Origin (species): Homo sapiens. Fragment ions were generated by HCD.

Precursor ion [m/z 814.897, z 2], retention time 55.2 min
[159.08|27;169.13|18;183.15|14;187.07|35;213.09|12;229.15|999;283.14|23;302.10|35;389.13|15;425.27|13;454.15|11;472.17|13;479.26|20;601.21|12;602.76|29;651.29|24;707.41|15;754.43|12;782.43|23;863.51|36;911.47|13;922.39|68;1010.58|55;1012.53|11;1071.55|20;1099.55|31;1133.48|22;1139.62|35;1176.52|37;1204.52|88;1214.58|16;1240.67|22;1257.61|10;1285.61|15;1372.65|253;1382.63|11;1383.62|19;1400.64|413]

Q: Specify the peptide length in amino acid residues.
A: 15 residues in total.

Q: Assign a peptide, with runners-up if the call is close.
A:
- DADSTEFRPNAPVPL (0.99)

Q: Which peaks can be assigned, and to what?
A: 159.08 = a2+, 187.07 = b2+, 229.15 = y2+, 283.14 = PNA internal, 302.10 = b3+, 389.13 = b4+, 425.27 = y4+, 472.17 = b5-H2O+, 479.26 = PNAPV internal, 601.21 = b6-H2O+, 602.76 = b11++, 651.29 = b12++, 707.41 = y7+, 863.51 = y8+, 922.39 = b8+, 1010.58 = y9+, 1133.48 = b10+, 1139.62 = y10+, 1176.52 = a11+, 1204.52 = b11+, 1240.67 = y11+, 1372.65 = a13+, 1382.63 = b13-H2O+, 1383.62 = b13-NH3+, 1400.64 = b13+

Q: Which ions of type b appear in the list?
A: b2, b3, b4, b8, b10, b11, b12 and b13.